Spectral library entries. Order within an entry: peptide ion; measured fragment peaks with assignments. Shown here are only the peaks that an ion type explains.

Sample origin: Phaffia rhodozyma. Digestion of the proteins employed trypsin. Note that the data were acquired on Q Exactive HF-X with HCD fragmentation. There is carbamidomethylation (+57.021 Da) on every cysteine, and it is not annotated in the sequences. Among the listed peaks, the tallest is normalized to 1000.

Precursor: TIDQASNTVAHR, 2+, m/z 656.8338
<pre>
> 187.144|1000 [a2]
> 1098.528|516 [y10]
> 784.406|469 [y7]
> 855.443|362 [y8]
> 215.139|247 [b2]
> 383.215|217 [y3]
> 549.768|197 [y10^2+]
> 175.119|164 [y1]
> 244.093|163 [internal DQ]
> 983.502|157 [y9]
> 697.374|128 [y6]
> 312.177|117 [y2]
> 330.166|103 [b3]
> 583.332|101 [y5]
> 483.742|89 [y9-NH3^2+]
> 315.129|84 [internal DQA]
> 482.283|80 [y4]
> 1081.506|78 [y10-NH3]
> 483.250|74 [y9-H2O^2+]
> 966.475|59 [y9-NH3]
> 648.323|54 [precursor-NH3^2+]
> 492.256|52 [y9^2+]
> 767.380|44 [y7-NH3]
> 428.224|34 [y8^2+]
> 540.762|34 [y10-H2O^2+]
> 511.251|34 [b5-H2O]
> 647.828|33 [precursor-H2O^2+]
> 838.417|32 [y8-NH3]
> 606.309|32 [y11^2+]
> 110.072|32 [immonium H]
> 458.224|31 [b4]
> 529.261|29 [b5]
> 1080.513|28 [y10-H2O]
> 837.434|26 [y8-H2O]
> 357.177|24 [internal IDQ]
> 209.103|23 [internal AH]
> 312.156|20 [b3-H2O]
> 216.098|19 [internal NT]
> 766.396|19 [y7-H2O]
</pre>
Match confidence: 0.99

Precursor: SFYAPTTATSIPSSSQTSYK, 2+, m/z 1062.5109
<pre>
> 984.463|1000 [y9]
> 398.171|472 [b3]
> 235.107|329 [b2]
> 1656.814|276 [y16 13C]
> 136.076|275 [immonium Y]
> 1655.819|168 [y16]
> 1286.630|167 [y12 13C]
> 207.113|165 [a2]
> 1285.623|132 [y12]
> 1184.577|119 [y11]
> 1097.545|104 [y10]
> 1357.663|96 [y13 13C]
> 469.208|95 [b4]
> 282.144|90 [internal PTT-H2O]
> 1356.651|78 [y13]
> 828.907|74 [y16^2+ 13C]
> 828.406|62 [y16^2+]
> 1458.706|58 [y14 13C]
> 966.451|57 [y9-H2O]
> 472.240|50 [internal PTTAT]
> 498.254|49 [y4]
> 371.192|48 [internal APTT]
> 380.160|48 [b3-H2O]
> 800.376|44 [y7]
> 199.108|43 [internal PT]
> 1457.703|41 [y14]
> 819.902|41 [y16-NH3^2+]
> 451.196|41 [b4-H2O]
> 171.113|39 [internal PT-CO]
> 300.154|38 [internal PTT]
> 397.208|37 [y3]
> 181.097|34 [internal PT-H2O]
> 559.273|34 [internal PTTATS]
> 1637.795|34 [y16-H2O]
> 441.213|33 [a4]
> 310.176|30 [y2]
> 713.345|29 [y6]
</pre>
Match confidence: 0.99

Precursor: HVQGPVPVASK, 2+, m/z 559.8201
<pre>
> 237.135|1000 [b2]
> 209.140|933 [a2]
> 110.072|920 [immonium H]
> 129.102|745 [y1-H2O]
> 501.303|660 [y5]
> 618.336|423 [b6]
> 865.478|402 [y9-NH3]
> 305.182|385 [y3]
> 147.113|335 [y1]
> 234.145|305 [y2]
> 347.183|299 [b3-H2O]
> 882.505|255 [y9]
> 754.444|223 [y8]
> 130.086|197 [y1-NH3]
> 268.165|190 [internal PVA]
> 981.573|175 [y10]
> 864.493|164 [y9-H2O]
> 885.494|141 [b9]
</pre>
Match confidence: 0.99

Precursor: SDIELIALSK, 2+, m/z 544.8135
<pre>
> 773.477|1000 [y7]
> 644.434|723 [y6]
> 418.265|601 [y4]
> 129.102|573 [y1-H2O]
> 203.066|542 [b2]
> 234.145|477 [y2]
> 531.350|348 [y5]
> 175.071|344 [a2]
> 347.229|326 [y3]
> 886.563|298 [y8]
> 147.113|298 [y1]
> 427.255|208 [internal ELIA]
> 755.463|206 [y7-H2O]
> 316.149|180 [b3]
> 298.212|144 [internal LIA]
> 130.086|126 [y1-NH3]
> 356.217|123 [internal IEL]
> 445.192|120 [b4]
> 338.206|112 [internal IEL-H2O]
> 288.155|106 [a3]
</pre>
Match confidence: 0.99

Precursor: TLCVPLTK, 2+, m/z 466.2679
<pre>
> 187.144|1000 [a2]
> 458.297|545 [y4]
> 717.395|343 [y6]
> 215.139|153 [b2]
> 557.365|106 [y5]
> 248.160|96 [y2]
> 133.043|88 [immonium C(cam)]
> 260.106|75 [internal CV]
> 232.111|74 [internal CV-CO]
> 129.102|66 [y1-H2O]
> 312.191|66 [internal PLT]
> 147.113|46 [y1]
> 440.286|37 [y4-H2O]
> 197.128|28 [b2-H2O]
> 183.149|26 [internal PL-CO]
> 375.169|25 [b3]
> 211.144|24 [internal PL]
> 294.182|24 [internal PLT-H2O]
> 230.150|23 [y2-H2O]
> 130.086|22 [y1-NH3]
</pre>
Match confidence: 0.98

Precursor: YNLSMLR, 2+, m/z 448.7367
<pre>
> 136.076|1000 [immonium Y]
> 619.359|551 [y5]
> 506.276|471 [y4]
> 733.399|367 [y6]
> 278.113|288 [b2]
> 175.119|287 [y1]
> 419.243|200 [y3]
> 716.375|176 [y6-NH3]
> 261.087|143 [b2-NH3]
> 250.119|56 [a2]
> 288.203|54 [y2]
> 271.176|50 [y2-NH3]
> 158.092|48 [y1-NH3]
</pre>
Match confidence: 0.99